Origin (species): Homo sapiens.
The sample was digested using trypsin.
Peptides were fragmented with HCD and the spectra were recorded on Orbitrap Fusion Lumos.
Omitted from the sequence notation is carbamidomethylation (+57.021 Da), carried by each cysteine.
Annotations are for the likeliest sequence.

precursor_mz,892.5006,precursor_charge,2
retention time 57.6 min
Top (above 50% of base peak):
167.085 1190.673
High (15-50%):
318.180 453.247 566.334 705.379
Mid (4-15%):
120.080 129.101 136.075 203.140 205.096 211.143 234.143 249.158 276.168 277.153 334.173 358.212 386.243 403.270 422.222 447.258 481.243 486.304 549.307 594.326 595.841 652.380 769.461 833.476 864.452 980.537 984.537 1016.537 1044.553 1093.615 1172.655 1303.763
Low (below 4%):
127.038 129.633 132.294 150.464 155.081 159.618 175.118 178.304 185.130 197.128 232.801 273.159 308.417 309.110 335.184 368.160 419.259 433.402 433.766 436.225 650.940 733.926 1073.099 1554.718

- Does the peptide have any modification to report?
  No.

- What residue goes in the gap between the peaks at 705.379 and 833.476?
  The two peaks differ by 128.097; this matches lysine (K), residue mass 128.095.

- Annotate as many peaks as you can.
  {"y2": 234.143, "y4": 422.222, "y7": 705.379, "y8": 833.476, "y9": 980.537, "y10": 1093.615, "y11": 1190.673, "y11^2": 595.841, "y12": 1303.763, "y12^2": 652.380, "b2": 205.096, "b3": 318.180, "b4": 481.243, "b5": 594.326, "y1-18": 129.101, "y11-18": 1172.655, "a4": 453.247, "a5": 566.334, "internal LP": 211.143, "internal LY-28": 249.158, "internal FK": 276.168, "internal LY": 277.153, "internal GLY": 334.173, "internal PLF": 358.212, "internal GLYL": 447.258, "internal PLFK": 486.304, "imm(F)": 120.080, "imm(Y)": 136.075}

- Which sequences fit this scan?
    FGLYLPLFKPSVSTSK | very high, 99%

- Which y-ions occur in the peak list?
  y2, y4, y7, y8, y9, y10, y11 and y12.

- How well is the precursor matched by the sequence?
  Taking 892.5033 as the calculated m/z, the error equals -3.0 ppm.

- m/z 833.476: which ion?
  The peak at m/z 833.476 comes from y8, that is, the last 8 residues (KPSVSTSK), charge 1+.

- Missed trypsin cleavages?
  None were missed.